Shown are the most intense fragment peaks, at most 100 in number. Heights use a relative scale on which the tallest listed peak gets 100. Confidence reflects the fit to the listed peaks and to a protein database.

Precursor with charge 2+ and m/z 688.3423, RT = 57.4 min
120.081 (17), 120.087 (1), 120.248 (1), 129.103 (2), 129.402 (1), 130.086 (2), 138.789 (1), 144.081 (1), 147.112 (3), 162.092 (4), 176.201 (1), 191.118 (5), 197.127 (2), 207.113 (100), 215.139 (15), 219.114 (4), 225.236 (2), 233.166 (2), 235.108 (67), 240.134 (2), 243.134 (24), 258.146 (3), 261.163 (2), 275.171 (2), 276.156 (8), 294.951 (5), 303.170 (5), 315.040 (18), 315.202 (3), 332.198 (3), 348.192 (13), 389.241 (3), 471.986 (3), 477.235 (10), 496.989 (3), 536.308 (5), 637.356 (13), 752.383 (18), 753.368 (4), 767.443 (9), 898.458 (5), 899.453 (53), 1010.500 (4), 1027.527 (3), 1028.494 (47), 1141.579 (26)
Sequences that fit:
  SFIEFDTFIQ(deam)K (prob. 99%)
PTMs: deamidation on Q10
Molecular formula: C66H94N12O20
Calculated monoisotopic mass: 1374.6707 Da
Precursor mass error: -0.5 ppm
Explained intensity: 81%
Protein match: Vesicle-trafficking protein SEC22b (SEC22B, O75396)
Species: Homo sapiens
Ion assignments: 147.112 y1 | 276.156 y2 | 389.241 y3 | 536.308 y4 | 637.356 y5 | 752.383 y6 | 899.453 y7 | 1028.494 y8 | 1141.579 y9 | 235.108 b2 | 348.192 b3 | 477.235 b4 | 129.103 y1-H2O | 130.086 y1-NH3 | 258.146 y2-H2O | 207.113 a2 | 215.139 int(IE-CO) | 243.134 int(IE) | 120.081 immonium F

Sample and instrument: The sample was prepared from Homo sapiens. Ions fragmented via HCD.